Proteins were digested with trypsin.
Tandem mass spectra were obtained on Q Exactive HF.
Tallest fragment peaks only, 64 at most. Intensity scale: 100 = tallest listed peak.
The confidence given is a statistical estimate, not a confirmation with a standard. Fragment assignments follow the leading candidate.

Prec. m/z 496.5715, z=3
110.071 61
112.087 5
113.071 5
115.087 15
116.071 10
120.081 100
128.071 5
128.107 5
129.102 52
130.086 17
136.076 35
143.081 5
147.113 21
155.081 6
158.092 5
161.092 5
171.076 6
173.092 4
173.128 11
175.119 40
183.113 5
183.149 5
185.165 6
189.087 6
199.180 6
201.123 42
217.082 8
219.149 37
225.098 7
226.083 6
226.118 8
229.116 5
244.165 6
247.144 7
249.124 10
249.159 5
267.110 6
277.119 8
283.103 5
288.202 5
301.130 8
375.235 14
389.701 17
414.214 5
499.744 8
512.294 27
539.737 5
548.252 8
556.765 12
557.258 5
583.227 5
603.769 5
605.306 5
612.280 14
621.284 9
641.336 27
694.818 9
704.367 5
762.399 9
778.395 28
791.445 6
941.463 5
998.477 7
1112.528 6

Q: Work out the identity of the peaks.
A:
y1+ +R	175.12
y2+ +L	288.20
y3+ +S	375.24
y4+ +H	512.29
y5+ +E	641.34
y6+ +H	778.40
y6++	389.70
y7+ +Y	941.46
y8+ +G	998.48
y8++	499.74
y9+ +N	1112.53
y9++	556.77
y10++ +E	621.28
y11++ +F	694.82
b2+ +VF	247.14
y1-NH3+	158.09
y9-NH3++	548.25
y10-H2O++	612.28
a2+	219.15
internal SL-CO	173.13
internal SL-H2O	183.11
internal SL	201.12
internal HS	225.10
internal FE-CO	249.12
internal HE	267.11
internal FE	277.12
internal YH	301.13
immonium H	110.07
immonium R-NH3	112.09
immonium F	120.08
immonium Y	136.08

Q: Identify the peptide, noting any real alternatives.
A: {"VFENGYHEHSLR": "99%"}

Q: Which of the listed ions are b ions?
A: b2.

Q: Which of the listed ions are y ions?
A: y1, y2, y3, y4, y5, y6, y7, y8, y9, y10 and y11.

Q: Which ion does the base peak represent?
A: The peak at m/z 120.081 belongs to immonium F, i.e. the immonium ion of phenylalanine.